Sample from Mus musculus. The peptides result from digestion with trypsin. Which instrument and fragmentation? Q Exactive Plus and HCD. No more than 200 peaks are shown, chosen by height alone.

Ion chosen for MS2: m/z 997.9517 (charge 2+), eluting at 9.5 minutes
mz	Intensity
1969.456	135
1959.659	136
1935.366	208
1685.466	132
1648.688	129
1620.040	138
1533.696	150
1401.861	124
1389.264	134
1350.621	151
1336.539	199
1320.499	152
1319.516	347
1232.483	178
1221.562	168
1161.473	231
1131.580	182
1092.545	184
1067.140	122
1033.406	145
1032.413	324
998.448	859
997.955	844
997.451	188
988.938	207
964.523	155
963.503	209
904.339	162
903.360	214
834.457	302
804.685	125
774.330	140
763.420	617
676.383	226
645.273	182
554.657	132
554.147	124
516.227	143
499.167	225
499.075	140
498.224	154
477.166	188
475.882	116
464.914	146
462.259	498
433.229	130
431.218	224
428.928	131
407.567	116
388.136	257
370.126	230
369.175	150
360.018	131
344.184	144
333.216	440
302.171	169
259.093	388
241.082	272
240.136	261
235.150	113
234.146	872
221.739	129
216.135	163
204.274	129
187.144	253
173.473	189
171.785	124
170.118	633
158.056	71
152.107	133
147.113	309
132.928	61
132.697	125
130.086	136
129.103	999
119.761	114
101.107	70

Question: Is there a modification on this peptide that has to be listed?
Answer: Yes. Present: hydroxyisobutyrylation on K12.

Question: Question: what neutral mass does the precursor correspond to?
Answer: Result 1993.889 Da; calc: (m/z − 1.00728) × 2.

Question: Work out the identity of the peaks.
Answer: 147.113 [y1 +K] | 234.146 [y2 +S] | 333.216 [y3 +V] | 462.259 [y4 +E] | 676.383 [y5 +K(+86.04)] | 763.420 [y6 +S] | 834.457 [y7 +A] | 963.503 [y8 +E] | 1092.545 [y9 +E] | 1350.621 [y11 +EE] | 516.227 [b4] | 645.273 [b5 +E] | 774.330 [b6 +E] | 903.360 [b7 +E] | 1032.413 [b8 +E] | 1232.483 [b10 +EA] | 1319.516 [b11 +S] | 129.103 [y1-H2O] | 130.086 [y1-NH3] | 216.135 [y2-H2O] | 240.136 [b2-H2O] | 369.175 [b3-H2O] | 498.224 [b4-H2O] | 101.107 [a1] | 988.938 [parent-H2O++] | 997.955 [parent++] | 241.082 [internal-EE-H2O] | 259.093 [internal-EE] | 302.171 [internal-SK(+86.04)] | 344.184 [internal-K(+86.04)E] | 370.126 [internal-EEE-H2O] | 388.136 [internal-EEE] | 431.218 [internal-SK(+86.04)E] | 235.150 [y2 isotope] | 998.448 [parent++ isotope]

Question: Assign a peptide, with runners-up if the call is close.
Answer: {"KEEEEEEEEASK(+86.04)EVSK": "high, 90%"}

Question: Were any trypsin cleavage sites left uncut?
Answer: 1, after K1.

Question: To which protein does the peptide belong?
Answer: Alpha-internexin (Ina, P46660), residues 448 to 463.

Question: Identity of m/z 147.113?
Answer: m/z 147.113 is labelled y1, which refers to the last residue (K), charge 1+.